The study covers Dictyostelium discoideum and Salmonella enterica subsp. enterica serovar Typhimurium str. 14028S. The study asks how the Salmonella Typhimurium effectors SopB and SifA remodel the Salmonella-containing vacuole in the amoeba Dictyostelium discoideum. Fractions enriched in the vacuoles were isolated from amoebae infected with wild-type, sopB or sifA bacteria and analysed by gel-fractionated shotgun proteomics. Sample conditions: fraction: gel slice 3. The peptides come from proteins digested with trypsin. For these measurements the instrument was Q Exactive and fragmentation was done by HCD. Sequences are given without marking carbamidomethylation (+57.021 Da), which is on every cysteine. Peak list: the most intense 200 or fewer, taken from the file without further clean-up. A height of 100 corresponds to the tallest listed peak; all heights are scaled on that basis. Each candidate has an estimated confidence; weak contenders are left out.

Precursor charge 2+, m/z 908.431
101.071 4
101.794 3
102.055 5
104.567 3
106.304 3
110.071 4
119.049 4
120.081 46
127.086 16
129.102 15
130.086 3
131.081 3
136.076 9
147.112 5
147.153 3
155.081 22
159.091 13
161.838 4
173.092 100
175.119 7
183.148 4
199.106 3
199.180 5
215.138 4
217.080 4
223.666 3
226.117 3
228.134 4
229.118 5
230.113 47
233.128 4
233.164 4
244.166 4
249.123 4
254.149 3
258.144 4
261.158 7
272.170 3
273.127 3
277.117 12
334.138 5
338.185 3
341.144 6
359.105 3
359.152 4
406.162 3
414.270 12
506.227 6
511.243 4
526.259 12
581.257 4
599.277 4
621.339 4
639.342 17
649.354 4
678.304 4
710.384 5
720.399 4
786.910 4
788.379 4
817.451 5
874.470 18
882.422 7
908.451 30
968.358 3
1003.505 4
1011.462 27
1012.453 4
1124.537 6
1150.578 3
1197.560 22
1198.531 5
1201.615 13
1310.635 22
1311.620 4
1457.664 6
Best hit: TTVSHIAGDEWLFEGPG 99%
Modifications: none
Chemical formula: C82H118N20O27
Calculated monoisotopic mass: 1814.8475 Da
Bonds covered: 10 of 16
From protein: Major vault protein beta (mvpB, P54659)
Residues: 141-157
Species: Dictyostelium discoideum
Neutral mass: 1814.847 Da
Cleavage: one end was not made by the enzyme
Order not fixed by the main ion series: T1-H5, G8-D9, P16-G17
Fragment matches:
173.092,y2
230.113,y3
359.152,y4
506.227,y5
526.259,b5
639.342,b6
710.384,b7
882.422,b9
1011.462,b10
1197.560,b11
599.277,b11^2
1310.635,b12
155.081,y2-H2O
341.144,y4-H2O
621.339,b6-H2O
233.164,int(LF-CO)
249.123,int(FE-CO)
261.158,int(LF)
277.117,int(FE)
334.138,int(FEG)
102.055,E immonium
110.071,H immonium
120.081,F immonium
159.091,W immonium